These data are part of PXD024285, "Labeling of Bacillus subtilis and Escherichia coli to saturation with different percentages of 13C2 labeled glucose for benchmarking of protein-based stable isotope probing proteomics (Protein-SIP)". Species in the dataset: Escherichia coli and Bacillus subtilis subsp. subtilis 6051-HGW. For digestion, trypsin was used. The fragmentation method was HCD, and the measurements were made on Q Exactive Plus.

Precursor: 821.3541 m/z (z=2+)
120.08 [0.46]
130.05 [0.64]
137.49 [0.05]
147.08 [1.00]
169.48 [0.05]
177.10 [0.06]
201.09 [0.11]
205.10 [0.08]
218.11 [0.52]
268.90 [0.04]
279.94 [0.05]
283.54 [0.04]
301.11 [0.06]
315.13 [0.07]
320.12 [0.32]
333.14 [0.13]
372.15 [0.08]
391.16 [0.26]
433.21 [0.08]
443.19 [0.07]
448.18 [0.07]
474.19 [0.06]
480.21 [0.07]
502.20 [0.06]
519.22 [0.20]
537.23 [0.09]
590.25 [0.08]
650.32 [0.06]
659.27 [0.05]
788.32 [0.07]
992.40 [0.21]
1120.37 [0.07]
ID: FADNAADTADIGFDAQ
Reliability: secure
Formula: C70H100N18O28 | Calculated mass: 1640.6954 Da | Precursor error: -1.1 ppm | Matched intensity: 89% | Cleavages seen: 9 of 15 | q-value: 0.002 | Measured neutral mass: 1640.694 Da | Peptide ends: one end was not made by the enzyme | Stretches of unproven order: F1-N4, D7-D10
Fragment assignments:
120.08 [0.46] "imm(F)"
130.05 [0.64] "y1-NH3"
137.49 [0.05] "n/a"
147.08 [1.00] "y1"
169.48 [0.05] "n/a"
177.10 [0.06] "GF-CO internal"
201.09 [0.11] "y2-NH3"
205.10 [0.08] "GF internal"
218.11 [0.52] "y2"
268.90 [0.04] "n/a"
279.94 [0.05] "n/a"
283.54 [0.04] "n/a"
301.11 [0.06] "ADN internal"
315.13 [0.07] "y3-H2O"
320.12 [0.32] "GFD internal"
333.14 [0.13] "y3"
372.15 [0.08] "ADNA internal"
391.16 [0.26] "GFDA internal"
433.21 [0.08] "n/a"
443.19 [0.07] "n/a"
448.18 [0.07] "b4"
474.19 [0.06] "n/a"
480.21 [0.07] "y4"
502.20 [0.06] "b5-NH3"
519.22 [0.20] "b5"
537.23 [0.09] "y5"
590.25 [0.08] "b6"
650.32 [0.06] "y6"
659.27 [0.05] "n/a"
788.32 [0.07] "b8-H2O"
992.40 [0.21] "b10"
1120.37 [0.07] "n/a"